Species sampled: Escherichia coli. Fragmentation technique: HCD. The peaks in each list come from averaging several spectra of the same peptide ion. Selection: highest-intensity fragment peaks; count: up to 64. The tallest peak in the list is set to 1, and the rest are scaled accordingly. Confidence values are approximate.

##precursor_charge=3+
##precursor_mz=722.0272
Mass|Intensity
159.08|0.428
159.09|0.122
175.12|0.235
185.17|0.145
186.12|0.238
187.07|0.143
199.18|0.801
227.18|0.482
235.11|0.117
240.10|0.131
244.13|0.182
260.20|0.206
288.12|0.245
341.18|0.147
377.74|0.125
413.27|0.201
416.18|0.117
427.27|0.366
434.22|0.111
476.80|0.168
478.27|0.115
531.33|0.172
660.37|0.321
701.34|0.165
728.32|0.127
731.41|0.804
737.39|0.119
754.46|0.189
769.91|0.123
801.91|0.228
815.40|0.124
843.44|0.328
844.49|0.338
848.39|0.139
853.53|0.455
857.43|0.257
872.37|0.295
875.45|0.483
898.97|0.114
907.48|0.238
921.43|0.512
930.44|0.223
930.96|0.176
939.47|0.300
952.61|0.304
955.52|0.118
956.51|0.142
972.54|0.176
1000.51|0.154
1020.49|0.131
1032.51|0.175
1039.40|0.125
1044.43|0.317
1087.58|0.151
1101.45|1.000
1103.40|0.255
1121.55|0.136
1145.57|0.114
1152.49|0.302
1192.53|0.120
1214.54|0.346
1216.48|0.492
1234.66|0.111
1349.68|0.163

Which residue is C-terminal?
R (arginine).

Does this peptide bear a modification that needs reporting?
No, nothing to report.

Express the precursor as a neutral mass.
M = (m/z − 1.00728) × 3 = 2163.060 Da.

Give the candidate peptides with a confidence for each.
* GKTNDWLDFDQLAEEKVR	confident

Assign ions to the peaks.
175.12: y1, 531.33: y4, 660.37: y5, 731.41: y6, 844.49: y7, 1087.58: y9, 1234.66: y10, 1349.68: y11, 186.12: b2, 930.44: b8, 1192.53: b10, 955.52: y8-NH3, 478.27: y8-NH3++, 159.09: immonium W

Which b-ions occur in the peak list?
b2, b8 and b10.

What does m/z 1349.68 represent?
The peak at m/z 1349.68 belongs to y11, i.e. the last 11 residues (DFDQLAEEKVR), charge 1+.

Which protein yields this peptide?
ATP-dependent Clp protease adapter protein ClpS (clpS, P0A8Q6), residues 2 to 19.

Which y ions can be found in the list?
y1, y4, y5, y6, y7, y9, y10 and y11.